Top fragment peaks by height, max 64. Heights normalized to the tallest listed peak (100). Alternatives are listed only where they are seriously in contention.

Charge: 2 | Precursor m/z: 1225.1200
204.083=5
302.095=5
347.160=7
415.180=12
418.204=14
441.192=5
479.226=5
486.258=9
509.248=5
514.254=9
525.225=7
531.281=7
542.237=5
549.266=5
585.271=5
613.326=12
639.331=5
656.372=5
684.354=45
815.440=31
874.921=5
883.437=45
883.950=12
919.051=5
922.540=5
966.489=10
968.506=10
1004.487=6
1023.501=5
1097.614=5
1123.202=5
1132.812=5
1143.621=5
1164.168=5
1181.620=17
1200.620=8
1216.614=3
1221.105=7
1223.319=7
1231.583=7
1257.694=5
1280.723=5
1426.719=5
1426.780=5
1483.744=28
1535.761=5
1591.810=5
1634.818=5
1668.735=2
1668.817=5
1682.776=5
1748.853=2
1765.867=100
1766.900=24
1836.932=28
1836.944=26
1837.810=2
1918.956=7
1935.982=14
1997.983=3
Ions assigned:
418.204  y4
531.281  y5 +I
815.440  y8 +GNI
1143.621  y11 +QTV
1200.620  y12 +G
1426.719  y14 +PE
1483.744  y15 +G
1668.817  y17 +GQ
1765.867  y18 +P
883.437  y18^2
1836.932  y19 +A
1935.982  y20 +V
968.506  y20^2
302.095  b3 +DEG
415.180  b4 +L
514.254  b5 +V
613.326  b6 +V
684.354  b7 +A
966.489  b10 +PGQ
1023.501  b11 +G
1535.761  b16
1634.818  b17 +V
1918.956  b20 +GNI
1748.853  y18-NH3
874.921  y18-NH3^2
1231.583  b13-H2O
486.258  a5
1216.614  p-NH3^2
Suggested sequence: DEGLVVAPGQGPEGQTVGNIIAGDR
Probability correct: 0.99
Mods: none | Chemical formula: C103H169N31O38 | Calculated mass: 2448.2245 Da | Cleavages seen: 14 of 24 | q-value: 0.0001 | Residues whose order the peaks leave open: D1-G3, G9-Q10, P12-E13, Q15-T16, G18-I20, A22-R25

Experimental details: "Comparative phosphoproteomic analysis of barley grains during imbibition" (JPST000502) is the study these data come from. Embryos from imbibed half-grains were extracted in 8 M urea, digested with Lys-C and trypsin, and SDB-XC desalted. Phosphopeptides were enriched by HAMMOC titania tips and analysed by LC-MS/MS on a TripleTOF 5600. The sample: organism: Hordeum vulgare; strain: Golden Promise; material: embryo; extract: phosphopeptide enrichment (HAMMOC, titania). Enzyme used for proteolysis: trypsin. Instrument: TripleTOF 5600.